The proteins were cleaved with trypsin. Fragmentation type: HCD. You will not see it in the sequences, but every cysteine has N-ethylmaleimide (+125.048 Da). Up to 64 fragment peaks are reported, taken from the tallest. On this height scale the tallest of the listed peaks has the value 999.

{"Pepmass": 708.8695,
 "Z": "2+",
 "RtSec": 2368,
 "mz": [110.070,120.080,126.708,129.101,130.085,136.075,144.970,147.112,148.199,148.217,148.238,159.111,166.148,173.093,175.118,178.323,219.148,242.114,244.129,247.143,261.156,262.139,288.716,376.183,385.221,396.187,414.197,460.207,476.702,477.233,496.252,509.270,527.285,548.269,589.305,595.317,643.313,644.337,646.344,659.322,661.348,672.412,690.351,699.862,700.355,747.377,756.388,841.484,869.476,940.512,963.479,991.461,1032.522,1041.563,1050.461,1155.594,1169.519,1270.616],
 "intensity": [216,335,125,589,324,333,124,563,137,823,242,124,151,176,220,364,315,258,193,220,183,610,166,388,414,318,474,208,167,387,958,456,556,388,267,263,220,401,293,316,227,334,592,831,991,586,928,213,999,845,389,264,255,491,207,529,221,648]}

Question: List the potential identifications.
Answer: RLDEEIIATNDK
P(correct): 99%
Close rivals: n/a

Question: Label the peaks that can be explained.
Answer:
129.101 → y1-H2O+
130.085 → y1-NH3+
147.112 → y1+
173.093 → internal AT
244.129 → y2-H2O+
262.139 → y2+
376.183 → y3+
385.221 → b3+
460.207 → y4-NH3+
477.233 → y4+
496.252 → b4-H2O+
548.269 → y5+
643.313 → b5+
644.337 → y6-NH3+
661.348 → y6+
699.862 → prec-H2O++
700.355 → prec-NH3++
756.388 → b6+
841.484 → a7+
869.476 → b7+
940.512 → b8+
1032.522 → y9+
1041.563 → b9+
1155.594 → b10+
1270.616 → b11+

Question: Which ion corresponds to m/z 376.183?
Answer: m/z 376.183 corresponds to y3+, i.e. the last 3 residues (NDK), charge 1+.